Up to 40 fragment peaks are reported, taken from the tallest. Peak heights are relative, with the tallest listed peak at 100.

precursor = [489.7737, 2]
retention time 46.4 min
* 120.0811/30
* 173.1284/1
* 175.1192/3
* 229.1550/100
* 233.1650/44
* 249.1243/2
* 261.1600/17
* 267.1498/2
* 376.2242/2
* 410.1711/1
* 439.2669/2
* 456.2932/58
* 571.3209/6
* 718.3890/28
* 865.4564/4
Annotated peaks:
175.12: y1
456.29: y4
571.32: y5
718.39: y6
865.46: y7
261.16: b2
439.27: y4-NH3
233.17: a2
410.17: internal-FFD
120.08: imm(F)
Candidates, best first:
1. LFFDPAIR (0.99)
Molecular formula: C48H71N11O11 | Bonds covered: 5 of 7 | Taxon: Homo sapiens

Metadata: The material is from Homo sapiens. The fragments were produced by HCD.